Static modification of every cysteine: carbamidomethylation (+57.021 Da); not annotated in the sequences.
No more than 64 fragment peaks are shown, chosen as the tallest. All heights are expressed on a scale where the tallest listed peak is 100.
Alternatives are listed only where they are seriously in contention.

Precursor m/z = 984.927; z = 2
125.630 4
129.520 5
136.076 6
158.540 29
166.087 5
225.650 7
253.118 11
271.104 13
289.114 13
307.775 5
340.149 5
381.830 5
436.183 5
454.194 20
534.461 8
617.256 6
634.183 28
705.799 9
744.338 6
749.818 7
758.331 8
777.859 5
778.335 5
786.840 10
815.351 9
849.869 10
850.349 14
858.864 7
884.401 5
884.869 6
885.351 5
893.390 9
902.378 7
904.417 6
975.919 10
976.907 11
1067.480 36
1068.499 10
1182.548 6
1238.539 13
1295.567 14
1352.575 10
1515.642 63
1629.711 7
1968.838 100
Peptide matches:
1. QKFM(+15.99)CEVQVEGYNYTG (confidence 65%)
2. anything else (confidence 35%)
Interpreted peaks: 136.076: imm. Y, 340.149: y3, 436.183: y4-H2O, 454.194: y4, 617.256: y5, 749.818: b12-NH3^2, 758.331: b12^2, 815.351: b13^2, 885.351: y8-NH3, 902.378: y8, 975.919: precursor-H2O^2, 1067.480: b8, 1295.567: b10, 1352.575: b11, 1515.642: b12, 1629.711: b13, 1968.838: precursor

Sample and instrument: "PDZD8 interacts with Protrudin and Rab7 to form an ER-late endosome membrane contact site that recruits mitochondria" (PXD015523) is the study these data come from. Species sampled: Homo sapiens. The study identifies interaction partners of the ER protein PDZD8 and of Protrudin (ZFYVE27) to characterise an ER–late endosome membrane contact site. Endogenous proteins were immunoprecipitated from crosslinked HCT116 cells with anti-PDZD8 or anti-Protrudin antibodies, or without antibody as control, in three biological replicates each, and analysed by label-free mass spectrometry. Sample details: strain: HCT116; material: cells; treatment: DSP crosslinking; extract: immunoprecipitation, on-bead tryptic digest. Proteolysis: trypsin. Acquisition instrument: Q Exactive Plus. The software merged each recognised isotope cluster into one peak at charge 1.